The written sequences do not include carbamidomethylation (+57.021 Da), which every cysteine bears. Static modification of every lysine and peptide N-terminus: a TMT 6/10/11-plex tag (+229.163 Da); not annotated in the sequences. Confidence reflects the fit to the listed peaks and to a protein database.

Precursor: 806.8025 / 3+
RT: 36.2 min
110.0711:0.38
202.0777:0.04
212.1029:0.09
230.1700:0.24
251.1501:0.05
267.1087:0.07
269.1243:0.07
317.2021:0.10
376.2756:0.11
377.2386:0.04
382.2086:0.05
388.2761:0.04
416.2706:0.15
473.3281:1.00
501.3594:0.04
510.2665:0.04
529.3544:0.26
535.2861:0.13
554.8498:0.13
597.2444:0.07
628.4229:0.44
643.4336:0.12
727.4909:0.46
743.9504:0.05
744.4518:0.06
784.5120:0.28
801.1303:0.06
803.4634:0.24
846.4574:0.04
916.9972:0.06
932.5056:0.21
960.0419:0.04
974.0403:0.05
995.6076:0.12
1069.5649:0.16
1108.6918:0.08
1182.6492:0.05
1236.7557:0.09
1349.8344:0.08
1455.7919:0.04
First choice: SVIVVGPNLQLHECGIPK
Est. probability: 99%
Close rivals: none found
Modifications: only the fixed ones
Elemental formula: C103[13C]8H186N26[15N]2O29S
Theoretical neutral mass: 2417.3870 Da
Intensity explained: 92%
Bonds covered: 16 of 17
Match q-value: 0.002
Order not shown by the fragments: P7-N8
Labelled peaks:
ion	m/z
y2	473.3281
b5	727.4909
b4	628.4229
Imm-H	110.0711
b6	784.5120
b3	529.3544
y5	803.4634
cleaved tag	230.1700
y6	932.5056
y7	1069.5649
b2	416.2706
y7^2+	535.2861
b8	995.6076
y4	643.4336
y1	376.2756
b1	317.2021
b10	1236.7557
int PN	212.1029
b11	1349.8344
b9	1108.6918
int GPN	269.1243
int HE	267.1087
p-17^3+	801.1303
b12^2+ M+1	744.4518
b15^2+	916.9972
y8	1182.6492
int GPNL	382.2086
b12^2+	743.9504
int LH	251.1501
a2	388.2761
y13^2+	846.4574
a3	501.3594

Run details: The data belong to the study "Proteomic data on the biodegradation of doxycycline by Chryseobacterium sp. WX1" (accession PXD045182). Source organism: Chryseobacterium sp. P567. Recorded for this sample: strain: WX1; material: cells; time: 24 h; medium: doxycycline degradation medium. Protein digestion was performed with trypsin. These are HCD spectra acquired on Orbitrap Exploris 480.